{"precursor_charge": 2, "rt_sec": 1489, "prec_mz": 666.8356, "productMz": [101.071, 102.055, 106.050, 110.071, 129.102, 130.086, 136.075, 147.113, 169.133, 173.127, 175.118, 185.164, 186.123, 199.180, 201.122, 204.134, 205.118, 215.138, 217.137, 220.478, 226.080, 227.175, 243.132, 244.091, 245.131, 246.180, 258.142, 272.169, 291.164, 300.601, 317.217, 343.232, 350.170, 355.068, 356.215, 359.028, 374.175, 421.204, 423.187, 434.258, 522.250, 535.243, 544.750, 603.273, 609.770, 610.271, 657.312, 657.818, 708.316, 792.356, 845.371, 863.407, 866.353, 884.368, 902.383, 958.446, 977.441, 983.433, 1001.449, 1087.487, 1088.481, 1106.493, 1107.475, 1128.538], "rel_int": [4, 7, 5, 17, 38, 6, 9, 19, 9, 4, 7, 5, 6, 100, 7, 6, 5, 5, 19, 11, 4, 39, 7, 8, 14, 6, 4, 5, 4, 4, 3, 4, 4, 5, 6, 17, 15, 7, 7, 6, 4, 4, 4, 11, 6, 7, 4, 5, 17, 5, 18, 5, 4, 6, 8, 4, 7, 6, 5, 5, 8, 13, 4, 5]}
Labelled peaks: 106.050 [y1], 205.118 [y2], 434.258 [y4], 863.407 [y8], 977.441 [y9], 1106.493 [y10], 227.175 [b2], 356.215 [b3], 1128.538 [b10], 1088.481 [y10-H2O], 544.750 [y10-H2O 2+], 199.180 [a2], 657.818 [precursor-H2O 2+], 102.055 [immonium E]
Shortlist:
#1 IIENGENEKTVS (0.99)
Modifications: none
Elemental formula: C55H93N15O23
Calculated mass: 1331.6569 Da
Mass error: -0.2 ppm
Matched intensity: 35%
Bonds covered: 6 of 11
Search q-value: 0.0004
From protein: Oligoribonuclease, mitochondrial (REXO2, Q9Y3B8)
Protein positions: 226-237
Organism: Homo sapiens
Observed mass: 1331.657 Da
Stretches of unproven order: G5-E8, K9-T10
Probable second peptide in the scan: LMELHGEGSSSGK, 2+, precursor 666.32. Ions: 147.113 [y1], 204.134 [y2], 245.131 [b2], 291.164 [y3], 374.175 [b3], 522.250 [y6], 708.316 [y8], 845.371 [y9]

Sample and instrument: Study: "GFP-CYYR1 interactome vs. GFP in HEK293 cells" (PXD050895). In terms of species, the sample is from Homo sapiens. Sample details: strain: HEK293; material: cell lysate; extract: GFP-Trap affinity pull-down. The proteins underwent trypsin digestion. Spectra were acquired by HCD fragmentation; the instrument was Q Exactive HF-X.